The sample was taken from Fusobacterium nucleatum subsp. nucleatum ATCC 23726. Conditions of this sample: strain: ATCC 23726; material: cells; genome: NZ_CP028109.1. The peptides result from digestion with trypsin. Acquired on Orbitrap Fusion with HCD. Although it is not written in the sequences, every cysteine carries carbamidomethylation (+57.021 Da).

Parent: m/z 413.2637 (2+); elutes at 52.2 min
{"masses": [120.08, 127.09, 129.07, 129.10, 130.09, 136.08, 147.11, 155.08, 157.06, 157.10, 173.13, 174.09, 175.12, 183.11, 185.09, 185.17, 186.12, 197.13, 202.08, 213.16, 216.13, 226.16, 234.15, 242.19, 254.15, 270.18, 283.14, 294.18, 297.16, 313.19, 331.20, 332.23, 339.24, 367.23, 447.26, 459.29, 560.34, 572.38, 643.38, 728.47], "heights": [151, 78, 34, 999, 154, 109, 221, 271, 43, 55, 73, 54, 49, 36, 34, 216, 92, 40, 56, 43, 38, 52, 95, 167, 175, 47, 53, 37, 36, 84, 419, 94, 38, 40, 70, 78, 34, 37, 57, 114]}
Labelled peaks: a2 = 127.09 | y1-H2O = 129.10 | y1-NH3 = 130.09 | y1 = 147.11 | b2 = 155.08 | GV internal = 157.10 | PS internal = 185.09 | VL-CO internal = 185.17 | VL internal = 213.16 | y2-H2O = 216.13 | a3 = 226.16 | y2 = 234.15 | LK internal = 242.19 | b3 = 254.15 | GVL internal = 270.18 | y3-H2O = 313.19 | y3 = 331.20 | a4 = 339.24 | b4 = 367.23 | y4 = 459.29 | y5 = 572.38 | y7 = 728.47
Peptide matches:
1. PGVLKPSK [confident]
Mass error: +1.0 ppm
Cleavages seen: 7 of 7
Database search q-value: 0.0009
Organism: Fusobacterium nucleatum
Neutral mass: 824.513 Da
Peptide ends: one end was not made by the enzyme
Stretches of unproven order: none